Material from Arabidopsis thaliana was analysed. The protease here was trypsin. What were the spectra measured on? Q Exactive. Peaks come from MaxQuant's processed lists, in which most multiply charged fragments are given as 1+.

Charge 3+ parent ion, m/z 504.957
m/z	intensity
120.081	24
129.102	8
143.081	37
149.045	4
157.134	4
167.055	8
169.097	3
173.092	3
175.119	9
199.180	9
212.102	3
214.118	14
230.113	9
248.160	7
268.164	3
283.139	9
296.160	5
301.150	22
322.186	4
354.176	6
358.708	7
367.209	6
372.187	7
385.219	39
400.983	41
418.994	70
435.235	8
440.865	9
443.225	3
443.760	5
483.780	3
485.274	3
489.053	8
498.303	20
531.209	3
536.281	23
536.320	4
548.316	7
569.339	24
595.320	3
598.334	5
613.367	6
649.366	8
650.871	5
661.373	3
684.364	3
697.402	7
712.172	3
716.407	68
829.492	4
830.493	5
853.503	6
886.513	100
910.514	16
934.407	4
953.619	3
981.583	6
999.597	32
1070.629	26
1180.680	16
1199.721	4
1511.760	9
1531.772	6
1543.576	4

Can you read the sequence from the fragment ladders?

Converting the precursor at m/z 504.957 (3+) to neutral mass gives 1511.849 Da.

y ions in order from the C-terminus, measured from water plus a proton (19.018):
y2 248.160: +229.142 = a mass that would fit K + T
y3 385.219: +137.059 = H
y4 498.303: +113.084 = L/I
y5 569.339: +71.036 = A
y6 716.407: +147.068 = F
y7 829.492: +113.085 = L/I
y8 886.513: +57.021 = G
y9 999.597: +113.084 = L/I
y10 1070.629: +71.032 = A
Difference between MH+ and the last y ion: 442.23 = residues not identified by this step

b series, reading in from the N-terminus, initial value a proton (1.007):
b2 143.081: +142.074 = tentatively A + A
b3 214.118: +71.037 = A
b5 443.225: +229.107 = a mass that would fit Q + T
b ion 684.364: +241.139 = a mass that would fit L/I + Q

Result: (142.074 Da)A(229.107 Da)ALGLFALH(229.142 Da), incomplete where a mass is shown. L is written for L/I.

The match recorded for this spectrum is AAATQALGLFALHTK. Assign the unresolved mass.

142.074 = AA (calculated 142.074)
229.107 = TQ (calculated 229.106)
229.142 = TK (calculated 229.143)
The whole peptide comes to 1511.846 Da, against 1511.849 measured.

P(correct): 99%
Fragment assignments: 248.16 -> y2+ +TK; 385.22 -> y3+ +H; 498.30 -> y4+ +L; 569.34 -> y5+ +A; 716.41 -> y6+ +F; 358.71 -> y6++; 829.49 -> y7+ +L; 886.51 -> y8+ +G; 443.76 -> y8++; 999.60 -> y9+ +L; 1070.63 -> y10+ +A; 143.08 -> b2+ +AA; 214.12 -> b3+ +A; 443.23 -> b5+ +TQ; 684.36 -> b8+ +ALG; 129.10 -> y1-H2O+; 367.21 -> y3-H2O+; 981.58 -> y9-H2O+; 1180.68 -> y11-H2O+; 173.09 -> internal AT; 212.10 -> internal TQ-H2O; 230.11 -> internal TQ; 283.14 -> internal ATQ-H2O; 301.15 -> internal ATQ; 322.19 -> internal ALH; 372.19 -> internal AATQ; 120.08 -> imm. F